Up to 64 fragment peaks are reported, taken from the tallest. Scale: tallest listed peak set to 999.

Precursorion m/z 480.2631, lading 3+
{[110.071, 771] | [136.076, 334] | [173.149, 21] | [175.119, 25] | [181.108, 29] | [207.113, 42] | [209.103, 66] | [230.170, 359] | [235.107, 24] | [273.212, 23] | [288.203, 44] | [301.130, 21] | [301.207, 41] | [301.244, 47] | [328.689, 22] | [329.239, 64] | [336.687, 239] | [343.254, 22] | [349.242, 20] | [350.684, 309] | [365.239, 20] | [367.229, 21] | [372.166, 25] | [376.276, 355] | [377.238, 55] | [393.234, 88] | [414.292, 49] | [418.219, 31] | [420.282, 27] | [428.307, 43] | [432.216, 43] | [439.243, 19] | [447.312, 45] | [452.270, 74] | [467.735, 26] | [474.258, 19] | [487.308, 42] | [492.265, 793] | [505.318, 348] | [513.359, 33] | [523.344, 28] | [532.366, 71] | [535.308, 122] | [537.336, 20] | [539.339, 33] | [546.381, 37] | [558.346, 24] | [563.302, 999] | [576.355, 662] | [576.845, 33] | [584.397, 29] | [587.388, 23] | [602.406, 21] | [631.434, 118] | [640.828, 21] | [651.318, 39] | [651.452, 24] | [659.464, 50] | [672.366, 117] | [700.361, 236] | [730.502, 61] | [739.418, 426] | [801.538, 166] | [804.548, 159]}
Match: (tmt)-FDAHYAEK(tmt)
Probability: 99%
Modified residues: a TMT 6/10/11-plex tag on the N-terminus and a TMT 6/10/11-plex tag on K8 | Elemental formula: C61[13C]8H101N13[15N]2O18 | Calculated monoisotopic mass: 1437.7658 Da | Mass error: +1.2 ppm | Backbone bonds with an ion: 7 of 7 | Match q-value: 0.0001 | Protein: Sulfotransferase (LOC101088902, A0ABI7ZWZ8) | Residues the ladder does not order: none
Labelled peaks: 376.28 = y1 | 505.32 = y2 | 576.36 = y3 | 739.42 = y4 | 474.26 = y6++ | 377.24 = b1 | 492.27 = b2 | 563.30 = b3 | 700.36 = b4 | 350.68 = b4++ | 432.22 = b5++ | 467.74 = b6++ | 487.31 = y2-H2O | 558.35 = y3-H2O | 349.24 = a1 | 535.31 = a3 | 672.37 = a4 | 181.11 = int. AH-CO | 207.11 = int. YA-CO | 209.10 = int. AH | 235.11 = int. YA | 301.13 = int. HY | 372.17 = int. AHY | 110.07 = imm(H) | 136.08 = imm(Y) | 230.17 = whole tag

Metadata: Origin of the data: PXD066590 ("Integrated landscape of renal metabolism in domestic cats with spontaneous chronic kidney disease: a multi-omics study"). The specimen is from Felis catus. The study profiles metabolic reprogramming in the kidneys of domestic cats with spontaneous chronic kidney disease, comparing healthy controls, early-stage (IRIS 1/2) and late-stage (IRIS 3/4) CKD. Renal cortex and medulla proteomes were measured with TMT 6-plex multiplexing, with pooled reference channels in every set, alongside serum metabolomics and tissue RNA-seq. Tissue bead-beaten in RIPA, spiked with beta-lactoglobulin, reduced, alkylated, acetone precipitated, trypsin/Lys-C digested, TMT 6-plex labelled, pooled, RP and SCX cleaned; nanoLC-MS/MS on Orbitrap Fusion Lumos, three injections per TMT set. Recorded for this sample: material: kidney medulla. Protease for the digest: trypsin. Data acquired on Orbitrap Fusion Lumos.